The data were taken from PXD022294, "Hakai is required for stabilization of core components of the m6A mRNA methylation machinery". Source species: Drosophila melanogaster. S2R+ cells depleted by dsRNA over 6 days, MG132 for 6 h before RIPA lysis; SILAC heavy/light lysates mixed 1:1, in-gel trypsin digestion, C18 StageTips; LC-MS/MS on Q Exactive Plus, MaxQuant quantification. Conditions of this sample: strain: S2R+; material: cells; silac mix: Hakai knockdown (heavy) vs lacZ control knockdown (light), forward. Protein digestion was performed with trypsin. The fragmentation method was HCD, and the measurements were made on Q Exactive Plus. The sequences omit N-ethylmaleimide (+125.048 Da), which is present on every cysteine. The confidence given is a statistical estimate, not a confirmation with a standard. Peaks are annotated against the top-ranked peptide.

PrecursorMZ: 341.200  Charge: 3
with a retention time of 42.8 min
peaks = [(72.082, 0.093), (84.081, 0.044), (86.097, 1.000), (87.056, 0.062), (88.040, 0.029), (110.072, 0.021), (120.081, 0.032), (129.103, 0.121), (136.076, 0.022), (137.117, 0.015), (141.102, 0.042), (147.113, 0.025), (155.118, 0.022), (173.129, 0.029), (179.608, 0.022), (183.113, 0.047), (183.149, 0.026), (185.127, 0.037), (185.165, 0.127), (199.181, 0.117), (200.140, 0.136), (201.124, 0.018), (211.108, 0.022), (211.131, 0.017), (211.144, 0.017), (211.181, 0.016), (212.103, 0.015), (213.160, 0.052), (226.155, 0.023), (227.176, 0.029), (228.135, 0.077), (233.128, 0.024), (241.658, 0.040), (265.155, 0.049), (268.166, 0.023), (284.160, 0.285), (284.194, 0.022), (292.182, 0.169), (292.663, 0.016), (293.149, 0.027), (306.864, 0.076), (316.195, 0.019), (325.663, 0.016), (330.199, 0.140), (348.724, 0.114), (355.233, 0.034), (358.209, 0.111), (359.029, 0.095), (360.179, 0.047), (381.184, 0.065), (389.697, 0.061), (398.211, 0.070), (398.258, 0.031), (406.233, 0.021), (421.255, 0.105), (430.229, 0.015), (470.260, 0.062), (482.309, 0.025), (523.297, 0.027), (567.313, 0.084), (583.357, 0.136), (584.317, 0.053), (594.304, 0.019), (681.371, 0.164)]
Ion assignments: 72.082: imm. V, 86.097: imm. L/I, 87.056: imm. N, 110.072: imm. H, 136.076: imm. Y, 185.127: y1, 199.181: a2, 211.131: y3 2+, 227.176: b2, 284.194: y2, 292.663: y4 2+, 389.697: y6-NH3 2+, 398.211: y6 2+, 421.255: y3, 584.317: y4, 681.371: y5
First choice: IINPYHVR[+10.0083]
Posterior probability: 99%
Lower-ranked matches: nothing close
Formula: C41[13C]6H74N10[15N]4O11; Calculated mass: 1020.5744 Da; Matched intensity: 41%; Backbone bonds with an ion: 6 of 7; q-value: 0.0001; Neutral mass: 1020.578 Da